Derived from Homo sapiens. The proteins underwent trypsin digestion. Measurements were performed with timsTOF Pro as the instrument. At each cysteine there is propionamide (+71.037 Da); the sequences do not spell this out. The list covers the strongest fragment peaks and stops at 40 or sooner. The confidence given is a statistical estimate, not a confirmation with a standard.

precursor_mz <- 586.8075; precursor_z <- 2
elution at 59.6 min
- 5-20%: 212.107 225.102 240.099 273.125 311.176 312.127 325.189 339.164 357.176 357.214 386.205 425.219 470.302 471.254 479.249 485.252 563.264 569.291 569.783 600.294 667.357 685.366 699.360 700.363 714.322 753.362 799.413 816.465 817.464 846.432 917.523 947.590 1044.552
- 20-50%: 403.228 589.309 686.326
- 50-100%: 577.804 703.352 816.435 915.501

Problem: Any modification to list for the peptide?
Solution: No, there is none to report.

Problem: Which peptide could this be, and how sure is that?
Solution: {"QEVINWLDR": 0.99}

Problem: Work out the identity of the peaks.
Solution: [(703.35, "y_5"), (816.44, "y_6"), (915.50, "y_7"), (577.80, "precursor-H2O++"), (589.31, "y_4"), (403.23, "y_3"), (686.33, "y_5-NH3"), (240.10, "b_2-H2O"), (1044.55, "y_8"), (799.41, "y_6-NH3"), (339.16, "b_3-H2O"), (357.18, "b_3"), (386.21, "y_3-NH3"), (753.36, "b_6-NH3")]

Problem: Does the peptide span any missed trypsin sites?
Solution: There are none.

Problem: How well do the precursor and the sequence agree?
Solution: The m/z should be 586.8066 in theory, so the error is +1.6 ppm.

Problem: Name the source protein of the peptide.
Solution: Heat shock-related 70 kDa protein 2 (HSPA2, P54652), residues 578 to 586.

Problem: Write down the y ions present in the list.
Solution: y3, y4, y5, y6, y7 and y8.